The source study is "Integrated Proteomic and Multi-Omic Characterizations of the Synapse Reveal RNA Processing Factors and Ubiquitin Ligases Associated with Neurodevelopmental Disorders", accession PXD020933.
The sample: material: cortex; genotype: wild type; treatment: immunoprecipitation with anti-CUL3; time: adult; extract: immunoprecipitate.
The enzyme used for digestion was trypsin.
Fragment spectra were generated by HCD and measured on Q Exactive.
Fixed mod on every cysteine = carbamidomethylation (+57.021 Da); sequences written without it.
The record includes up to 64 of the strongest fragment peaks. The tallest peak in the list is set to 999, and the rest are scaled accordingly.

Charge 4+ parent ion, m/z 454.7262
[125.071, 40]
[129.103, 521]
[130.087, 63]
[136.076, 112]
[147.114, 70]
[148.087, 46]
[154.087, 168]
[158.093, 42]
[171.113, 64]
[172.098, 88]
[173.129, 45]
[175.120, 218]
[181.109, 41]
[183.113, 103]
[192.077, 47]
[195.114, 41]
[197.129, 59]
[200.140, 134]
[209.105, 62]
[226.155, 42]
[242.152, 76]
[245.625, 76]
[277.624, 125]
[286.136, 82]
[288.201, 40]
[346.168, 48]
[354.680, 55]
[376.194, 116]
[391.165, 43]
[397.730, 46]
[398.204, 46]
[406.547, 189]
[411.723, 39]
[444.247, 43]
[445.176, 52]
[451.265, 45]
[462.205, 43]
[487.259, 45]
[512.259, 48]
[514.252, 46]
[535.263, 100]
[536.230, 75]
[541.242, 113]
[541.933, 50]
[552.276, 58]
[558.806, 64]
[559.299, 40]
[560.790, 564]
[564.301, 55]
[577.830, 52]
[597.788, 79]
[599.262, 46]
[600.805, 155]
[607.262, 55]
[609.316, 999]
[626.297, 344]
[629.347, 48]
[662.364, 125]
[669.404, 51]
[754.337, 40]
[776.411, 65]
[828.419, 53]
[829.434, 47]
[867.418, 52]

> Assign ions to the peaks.
175.120 -> y1; 376.194 -> y3; 536.230 -> y4; 607.262 -> y5; 754.337 -> y6; 867.418 -> y7; 512.259 -> y8(2+); 560.790 -> y9(2+); 609.316 -> y10(2+); 406.547 -> y10(3+); 514.252 -> y13(3+); 391.165 -> b3; 462.205 -> b4; 599.262 -> b5; 158.093 -> y1-17; 552.276 -> y9-17(2+); 600.805 -> y10-17(2+); 398.204 -> b4-64; 445.176 -> b4-17; 535.263 -> b5-64; 181.109 -> int. AH-28; 195.114 -> int. PP; 209.105 -> int. AH

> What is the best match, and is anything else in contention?
KM(ox)DAHPPRLFACSNR, 0.99

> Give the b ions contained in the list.
b3, b4 and b5.

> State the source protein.
Gelsolin (Gsn, P13020, Mus musculus), residues 659 to 673.